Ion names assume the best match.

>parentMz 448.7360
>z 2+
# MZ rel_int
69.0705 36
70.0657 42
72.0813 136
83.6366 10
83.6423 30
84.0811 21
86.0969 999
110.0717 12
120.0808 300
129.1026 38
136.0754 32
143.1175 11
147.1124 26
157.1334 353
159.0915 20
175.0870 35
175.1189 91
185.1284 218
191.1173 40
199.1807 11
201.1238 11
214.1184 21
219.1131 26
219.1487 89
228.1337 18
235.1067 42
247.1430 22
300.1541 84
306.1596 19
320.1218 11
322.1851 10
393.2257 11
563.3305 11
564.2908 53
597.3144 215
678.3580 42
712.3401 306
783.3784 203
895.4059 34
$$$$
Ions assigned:
mz,ion
175.1189,y1 +R
393.2257,y3 +FA
597.3144,y5 +FG
712.3401,y6 +D
783.3784,y7 +A
185.1284,b2 +IA
300.1541,b3 +D
157.1334,a2
191.1173,internal FA-CO
219.1131,internal FA
320.1218,internal DFG
86.0969,imm L/I
120.0808,imm F
Ranking:
  IADFGFAR (confidence 98%)
Explained intensity: 77%
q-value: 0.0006
Residues whose order the peaks leave open: F4-G5, F6-A7

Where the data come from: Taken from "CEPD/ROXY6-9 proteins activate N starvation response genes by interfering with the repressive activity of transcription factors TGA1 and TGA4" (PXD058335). The sample was prepared from Arabidopsis thaliana. Recorded for this sample: strain: Col-0; material: root; treatment: biotin 150 µM, 1 h; extract: streptavidin pull-down of biotinylated proteins. Proteolytic enzyme: trypsin. Recorded on Q Exactive HF. Charge deconvolution was applied to those fragments whose charge was readable.